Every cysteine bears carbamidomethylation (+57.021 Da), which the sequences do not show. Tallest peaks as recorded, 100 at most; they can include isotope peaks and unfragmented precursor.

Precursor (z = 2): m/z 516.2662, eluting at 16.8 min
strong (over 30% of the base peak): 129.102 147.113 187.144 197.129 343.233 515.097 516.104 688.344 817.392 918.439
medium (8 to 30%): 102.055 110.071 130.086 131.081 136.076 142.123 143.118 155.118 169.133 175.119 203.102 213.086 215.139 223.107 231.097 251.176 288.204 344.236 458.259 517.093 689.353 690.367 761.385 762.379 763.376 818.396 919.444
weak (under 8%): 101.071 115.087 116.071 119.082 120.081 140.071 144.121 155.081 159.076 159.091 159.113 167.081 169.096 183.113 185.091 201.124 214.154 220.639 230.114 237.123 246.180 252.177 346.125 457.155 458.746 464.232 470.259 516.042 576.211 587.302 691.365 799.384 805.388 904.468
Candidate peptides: {"ITETEDPVK": 0.99}
Elemental formula: C44H74N10O18
Precursor error: -0.4 ppm
Explained intensity: 59%
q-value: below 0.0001
Protein match: CTP synthase 2 (CTPS2, Q9NRF8)
Protein's organism: Homo sapiens
Residues whose order the peaks leave open: none
Matched peaks: 147.113 [y1+], 246.180 [y2+], 343.233 [y3+], 458.259 [y4+], 587.302 [y5+], 688.344 [y6+], 817.392 [y7+], 918.439 [y8+], 215.139 [b2+], 129.102 [y1-H2O+], 130.086 [y1-NH3+], 799.384 [y7-H2O+], 197.129 [b2-H2O+], 187.144 [a2+], 185.091 [int DP-CO], 203.102 [int TE-CO], 213.086 [int DP], 231.097 [int TE], 346.125 [int TED], 102.055 [immonium E], 344.236 [y3+ iso1], 689.353 [y6+ iso1], 818.396 [y7+ iso1], 919.444 [y8+ iso1]

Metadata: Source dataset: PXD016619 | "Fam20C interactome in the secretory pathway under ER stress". Source organism: Homo sapiens. Recorded for this sample: strain: HepG2; material: cells; genotype: FLAG-tagged Fam20C overexpression; extract: anti-FLAG immunoprecipitation, in-gel digest. The enzyme used for digestion was trypsin. Instrument used: Q Exactive. Fragmentation used: HCD.